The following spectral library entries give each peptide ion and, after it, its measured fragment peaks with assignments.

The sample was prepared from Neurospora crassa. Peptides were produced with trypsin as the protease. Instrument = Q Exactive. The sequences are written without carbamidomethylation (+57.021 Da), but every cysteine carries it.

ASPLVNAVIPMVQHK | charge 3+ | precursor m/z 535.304
852.471 [26] y7
851.449 [8]
739.393 [100] y6
721.386 [14]
720.400 [15] b14-H2O++
642.343 [21] y5
633.362 [9]
617.361 [15]
611.295 [12]
594.365 [23] internal-PLVNAV
593.286 [17] internal-PMVQH
565.294 [11] b6-NH3
527.246 [8]
511.298 [25] y4
504.271 [7]
495.294 [59] internal-PLVNA
478.266 [24]
467.297 [13]
456.227 [14] internal-PMVQ
450.272 [9] b5-H2O
424.256 [19] internal-PLVN
412.227 [9] y3
407.229 [7]
395.202 [18] y3-NH3
394.220 [10] y3-H2O
391.239 [8]
370.200 [26] y6++
365.192 [8] internal-VQH
361.195 [7]
330.164 [15]
328.168 [11] internal-PMV
326.172 [15]
310.213 [25] internal-PLV
288.203 [46]
286.103 [9]
285.155 [31] internal-VNA
284.172 [37] y2
278.155 [17]
266.162 [16] y2-H2O
249.098 [8]
229.100 [23]
217.082 [15]
214.119 [7]
211.145 [47]
207.113 [10]
201.106 [16]
199.072 [11]
189.088 [17]
186.088 [9]
183.150 [50]
175.119 [10]
159.077 [23] b2
158.093 [8]
153.103 [11]
147.113 [23] y1
144.066 [16]
136.076 [11]
131.082 [26] a2
130.087 [15] y1-NH3
129.103 [66] y1-H2O
120.081 [30]
113.071 [10]
110.072 [26] Imm-H
104.053 [21] Imm-M
Match confidence: confident, 99%